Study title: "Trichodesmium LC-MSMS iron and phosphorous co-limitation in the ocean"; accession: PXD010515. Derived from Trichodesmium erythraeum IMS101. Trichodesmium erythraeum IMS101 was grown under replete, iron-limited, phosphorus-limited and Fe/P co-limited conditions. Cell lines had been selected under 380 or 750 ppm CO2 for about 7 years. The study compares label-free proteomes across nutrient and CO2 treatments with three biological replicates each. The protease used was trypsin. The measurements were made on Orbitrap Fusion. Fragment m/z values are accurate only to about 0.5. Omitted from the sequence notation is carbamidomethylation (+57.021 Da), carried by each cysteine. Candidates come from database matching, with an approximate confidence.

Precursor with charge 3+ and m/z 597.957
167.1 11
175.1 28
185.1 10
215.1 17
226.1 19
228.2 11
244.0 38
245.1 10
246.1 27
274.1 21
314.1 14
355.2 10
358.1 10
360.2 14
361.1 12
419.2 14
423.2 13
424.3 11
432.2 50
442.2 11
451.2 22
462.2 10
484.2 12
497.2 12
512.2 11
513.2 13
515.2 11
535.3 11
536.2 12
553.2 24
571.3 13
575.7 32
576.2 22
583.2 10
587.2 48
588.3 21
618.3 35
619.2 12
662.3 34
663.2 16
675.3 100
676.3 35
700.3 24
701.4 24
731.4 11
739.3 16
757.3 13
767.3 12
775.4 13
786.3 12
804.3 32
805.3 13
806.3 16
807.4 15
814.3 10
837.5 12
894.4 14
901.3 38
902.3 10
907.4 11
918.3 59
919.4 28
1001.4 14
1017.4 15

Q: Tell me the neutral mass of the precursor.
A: 1790.849 Da, obtained as 3 × (m/z − 1.00728).

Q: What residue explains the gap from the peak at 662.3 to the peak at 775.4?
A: Observed difference: 113.1. Matching residue: leucine or isoleucine (L/I). Residue mass: 113.1.

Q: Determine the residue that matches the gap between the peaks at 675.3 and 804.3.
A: Observed difference: 129.0. Matching residue: glutamate (E). Residue mass: 129.0.

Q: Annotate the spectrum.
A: 175.1 (y1); 246.1 (a2); 274.1 (y2); 358.1 (y3-17); 432.2 (y4); 462.2 (b4); 515.2 (b5-18); 618.3 (y6); 619.2 (y6 M+1); 662.3 (b6); 663.2 (b6 M+1); 675.3 (y7); 676.3 (y7 M+1); 757.3 (b7-18); 775.4 (b7); 804.3 (y8); 805.3 (y8 M+1); 918.3 (y9); 919.4 (y9 M+1); 1017.4 (y10)

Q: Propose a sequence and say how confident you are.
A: CLSTAELVNEGGEGTVR
Match confidence: near certain

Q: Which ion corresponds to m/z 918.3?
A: m/z 918.3 corresponds to y9, i.e. the last 9 residues (NEGGEGTVR), charge 1+.